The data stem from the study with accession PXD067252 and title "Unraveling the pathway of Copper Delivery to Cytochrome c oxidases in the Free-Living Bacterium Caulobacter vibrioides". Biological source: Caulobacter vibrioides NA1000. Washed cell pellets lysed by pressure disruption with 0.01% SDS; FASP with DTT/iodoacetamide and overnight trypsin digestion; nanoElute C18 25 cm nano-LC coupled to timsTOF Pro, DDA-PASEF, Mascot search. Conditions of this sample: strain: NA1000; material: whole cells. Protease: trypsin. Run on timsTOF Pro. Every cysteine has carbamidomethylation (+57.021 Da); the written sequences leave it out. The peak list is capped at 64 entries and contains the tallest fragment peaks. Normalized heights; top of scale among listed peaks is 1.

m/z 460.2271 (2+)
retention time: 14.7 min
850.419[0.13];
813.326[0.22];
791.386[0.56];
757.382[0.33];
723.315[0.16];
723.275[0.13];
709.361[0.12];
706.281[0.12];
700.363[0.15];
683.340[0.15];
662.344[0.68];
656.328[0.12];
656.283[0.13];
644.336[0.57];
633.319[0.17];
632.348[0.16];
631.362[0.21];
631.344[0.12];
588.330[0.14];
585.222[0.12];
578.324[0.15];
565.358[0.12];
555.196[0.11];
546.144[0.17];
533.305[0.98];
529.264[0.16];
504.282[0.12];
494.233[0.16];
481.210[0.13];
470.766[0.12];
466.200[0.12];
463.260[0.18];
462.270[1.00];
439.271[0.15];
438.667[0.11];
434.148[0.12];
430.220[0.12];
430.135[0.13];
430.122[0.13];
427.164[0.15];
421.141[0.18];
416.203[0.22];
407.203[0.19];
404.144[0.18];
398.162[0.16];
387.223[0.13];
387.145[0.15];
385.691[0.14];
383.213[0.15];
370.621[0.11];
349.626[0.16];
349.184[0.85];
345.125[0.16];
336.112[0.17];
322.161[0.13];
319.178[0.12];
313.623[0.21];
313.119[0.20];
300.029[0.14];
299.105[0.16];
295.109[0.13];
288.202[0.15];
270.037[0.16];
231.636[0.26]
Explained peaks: 231.636 [y4²⁺] | 349.184 [y3] | 387.145 [b4] | 416.203 [y8-NH3²⁺] | 462.270 [y4] | 533.305 [y5] | 644.336 [y6-H2O] | 662.344 [y6] | 791.386 [y7]
ID: AGEEALSSR
How sure: confident, 99%
Modified residues: none; Precursor mass error: -1.1 ppm; Share of listed intensity explained: 39%; Cleavages seen: 5 of 8; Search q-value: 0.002; Organism: Caulobacter vibrioides; Measured neutral mass: 918.440 Da